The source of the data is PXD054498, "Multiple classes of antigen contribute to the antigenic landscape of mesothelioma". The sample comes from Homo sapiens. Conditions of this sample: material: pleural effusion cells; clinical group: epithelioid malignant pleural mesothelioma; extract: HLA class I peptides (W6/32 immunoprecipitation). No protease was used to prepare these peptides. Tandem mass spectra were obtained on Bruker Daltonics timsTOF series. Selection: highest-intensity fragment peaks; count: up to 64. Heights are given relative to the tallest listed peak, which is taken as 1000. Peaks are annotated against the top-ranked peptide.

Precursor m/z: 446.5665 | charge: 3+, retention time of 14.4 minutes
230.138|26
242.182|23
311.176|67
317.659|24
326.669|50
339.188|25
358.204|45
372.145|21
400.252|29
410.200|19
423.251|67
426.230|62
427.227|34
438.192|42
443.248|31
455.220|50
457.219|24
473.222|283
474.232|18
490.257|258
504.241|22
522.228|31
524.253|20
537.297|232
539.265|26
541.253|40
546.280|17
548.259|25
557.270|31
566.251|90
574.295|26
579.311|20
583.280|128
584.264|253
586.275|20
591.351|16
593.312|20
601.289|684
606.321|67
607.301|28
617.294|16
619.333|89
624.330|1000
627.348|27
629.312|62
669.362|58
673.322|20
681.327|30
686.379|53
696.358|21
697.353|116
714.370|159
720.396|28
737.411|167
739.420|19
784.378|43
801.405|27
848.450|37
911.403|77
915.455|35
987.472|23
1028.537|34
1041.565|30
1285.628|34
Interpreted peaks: y3 +IKY (423.251), y4 +N (537.297), y5 +S (624.330), y6 +I (737.411), b3 +KTQ (358.204), b4 +D (473.222), b5 +Q (601.289), b6 +I (714.370), b7 +S (801.405), b8 +N (915.455), b9 +I (1028.537), y5-H2O (606.321), y5-NH3 (607.301), y6-NH3 (720.396), y7-NH3 (848.450), b4-H2O (455.220), b5-H2O (583.280), b5-NH3 (584.264), b6-H2O (696.358), b6-NH3 (697.353), b7-NH3 (784.378), a6 (686.379), int(IK) (242.182), int(QDQ) (372.145), b4+i (474.232)
Peptide call: KTQDQISNIKY
Confidence: 0.99
Chemical formula: C58H96N16O20
Calculated monoisotopic mass: 1336.6987 Da
Precursor error: -15.7 ppm
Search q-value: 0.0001
Protein: LIM and SH3 domain protein 1 (LASP1, Q14847)
Location: 112-122
Taxon: Homo sapiens
Precursor neutral mass: 1336.678 Da